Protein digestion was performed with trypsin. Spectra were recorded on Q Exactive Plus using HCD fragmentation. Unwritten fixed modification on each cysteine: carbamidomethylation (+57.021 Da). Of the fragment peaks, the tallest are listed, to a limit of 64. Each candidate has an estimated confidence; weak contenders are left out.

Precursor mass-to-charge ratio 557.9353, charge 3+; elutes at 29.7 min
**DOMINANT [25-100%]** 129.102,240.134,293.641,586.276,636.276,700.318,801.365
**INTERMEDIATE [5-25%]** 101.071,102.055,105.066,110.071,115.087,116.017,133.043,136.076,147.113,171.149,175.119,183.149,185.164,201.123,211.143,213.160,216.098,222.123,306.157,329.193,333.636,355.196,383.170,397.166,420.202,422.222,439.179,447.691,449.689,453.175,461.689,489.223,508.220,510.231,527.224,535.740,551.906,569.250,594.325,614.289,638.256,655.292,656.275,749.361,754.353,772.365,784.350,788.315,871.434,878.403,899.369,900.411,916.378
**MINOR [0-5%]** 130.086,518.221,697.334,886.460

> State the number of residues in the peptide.
Length: 15 residues.

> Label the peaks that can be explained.
102.06 is a1, 133.04 is immonium C(cam), 175.12 is y1, 183.15 is internal-PI-CO, 201.12 is internal-VT, 211.14 is internal-PI, 216.10 is internal-TN, 240.13 is b2-H2O, 293.64 is y5++, 329.19 is y3, 355.20 is b3, 489.22 is y4, 569.25 is y5-NH3, 586.28 is y5, 594.33 is b6-H2O, 700.32 is y6, 754.35 is b7-H2O, 772.37 is b7, 801.37 is y7, 871.43 is b8

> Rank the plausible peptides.
EKPIGSCVTNPCGPR - firm